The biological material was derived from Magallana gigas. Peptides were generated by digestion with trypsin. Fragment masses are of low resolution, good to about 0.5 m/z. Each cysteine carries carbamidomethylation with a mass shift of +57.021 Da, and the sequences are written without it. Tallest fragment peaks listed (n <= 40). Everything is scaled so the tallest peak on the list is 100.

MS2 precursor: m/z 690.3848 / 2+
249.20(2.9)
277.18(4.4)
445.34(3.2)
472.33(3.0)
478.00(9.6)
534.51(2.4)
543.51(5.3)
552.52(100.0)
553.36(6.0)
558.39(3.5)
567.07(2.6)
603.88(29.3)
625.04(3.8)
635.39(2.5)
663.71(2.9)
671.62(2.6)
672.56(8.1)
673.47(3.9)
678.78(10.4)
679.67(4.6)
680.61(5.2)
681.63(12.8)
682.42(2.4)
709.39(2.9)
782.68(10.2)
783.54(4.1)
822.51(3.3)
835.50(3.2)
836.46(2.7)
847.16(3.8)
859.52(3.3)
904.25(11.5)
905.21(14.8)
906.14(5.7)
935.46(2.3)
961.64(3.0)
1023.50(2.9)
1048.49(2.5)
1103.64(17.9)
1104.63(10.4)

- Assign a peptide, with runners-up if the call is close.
  #1 FEPFSTIIIQGK | firm

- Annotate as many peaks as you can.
  249.20 = a2, 277.18 = b2, 445.34 = y4, 552.52 = y10++, 558.39 = y5, 671.62 = y6, 681.63 = precursor-H2O++, 709.39 = b6, 822.51 = b7, 859.52 = y8, 935.46 = b8, 1048.49 = b9, 1103.64 = y10, 1104.63 = y10 isotope

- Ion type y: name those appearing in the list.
  y4, y5, y6, y8 and y10.

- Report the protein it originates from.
  WD repeat and coiled-coil-containing protein (A0A8W8J5I6), residues 791 to 802 (other genes whose proteins hold it: 2).

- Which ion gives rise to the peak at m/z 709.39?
  At m/z 709.39: b6, corresponding to the first 6 residues (FEPFST), charge 1+.